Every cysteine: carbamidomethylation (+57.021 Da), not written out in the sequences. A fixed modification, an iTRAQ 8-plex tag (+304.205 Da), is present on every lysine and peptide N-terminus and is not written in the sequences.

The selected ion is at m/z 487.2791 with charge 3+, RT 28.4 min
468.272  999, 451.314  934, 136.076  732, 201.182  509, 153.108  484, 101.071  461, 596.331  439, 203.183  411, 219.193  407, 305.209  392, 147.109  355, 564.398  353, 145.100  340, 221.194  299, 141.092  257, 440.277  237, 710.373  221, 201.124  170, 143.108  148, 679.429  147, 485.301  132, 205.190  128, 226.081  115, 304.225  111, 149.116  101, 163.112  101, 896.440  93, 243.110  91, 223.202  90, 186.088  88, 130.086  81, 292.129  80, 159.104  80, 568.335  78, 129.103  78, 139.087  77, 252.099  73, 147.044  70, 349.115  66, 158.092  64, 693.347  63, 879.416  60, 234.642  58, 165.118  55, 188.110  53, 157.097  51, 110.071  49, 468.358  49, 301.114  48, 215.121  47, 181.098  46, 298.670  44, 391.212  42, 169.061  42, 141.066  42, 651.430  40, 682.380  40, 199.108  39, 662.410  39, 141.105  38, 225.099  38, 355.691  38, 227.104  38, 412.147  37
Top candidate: YQNADLK - high
Chemical formula: C51[13C]14H106N16[15N]2O19
Theoretical neutral mass: 1458.8292 Da
Precursor mass error: -9.4 ppm
Share of listed intensity explained: 47%
Backbone bonds with an ion: 6 of 6
Identified fragments: 101.071 immonium Q, 136.076 immonium Y, 301.114 internal NAD, 305.209 tag ion, 440.277 a1, 451.314 y1, 468.272 b1, 564.398 y2, 568.335 a2, 596.331 b2, 679.429 y3, 682.380 a3, 693.347 b3-NH3, 710.373 b3, 879.416 b5-NH3, 896.440 b5

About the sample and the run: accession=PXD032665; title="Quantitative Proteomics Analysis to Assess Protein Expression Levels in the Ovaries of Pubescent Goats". Sample: Capra hircus. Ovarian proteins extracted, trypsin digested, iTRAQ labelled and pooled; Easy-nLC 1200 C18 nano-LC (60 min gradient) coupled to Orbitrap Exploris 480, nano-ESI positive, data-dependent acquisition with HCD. The sample: strain: Anhui white goat; material: ovary; itraq mix: prepubertal and pubertal ovaries. Protein cleavage by trypsin.